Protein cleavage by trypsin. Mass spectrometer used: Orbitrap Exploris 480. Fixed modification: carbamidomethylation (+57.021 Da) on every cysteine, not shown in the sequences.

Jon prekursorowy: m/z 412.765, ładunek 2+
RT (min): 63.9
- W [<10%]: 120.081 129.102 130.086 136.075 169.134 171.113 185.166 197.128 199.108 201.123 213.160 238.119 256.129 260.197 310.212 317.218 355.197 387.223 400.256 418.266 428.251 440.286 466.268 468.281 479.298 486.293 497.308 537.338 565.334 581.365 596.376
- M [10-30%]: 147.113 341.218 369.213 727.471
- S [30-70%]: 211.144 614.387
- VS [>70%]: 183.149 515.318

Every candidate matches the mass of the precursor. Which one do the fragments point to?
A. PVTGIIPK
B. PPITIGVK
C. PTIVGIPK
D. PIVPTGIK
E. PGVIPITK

PIVPTGIK, candidate D.

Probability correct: 0.99
Ions assigned:
y1-H2O	129.102
y1-NH3	130.086
y1	147.113
int VP-CO	169.134
int GI	171.113
a2	183.149
int IV-CO	185.166
int VP	197.128
int PT	199.108
y4-NH3++	201.123
b2	211.144
int IV	213.160
int PTG-H2O	238.119
int PTG	256.129
y2	260.197
b3	310.212
y3	317.218
int VPTG	355.197
int PTGI	369.213
y4-H2O	400.256
y4	418.266
y5-H2O	497.308
y5	515.318
a6	537.338
b6	565.334
y6-H2O	596.376
y6	614.387
y7	727.471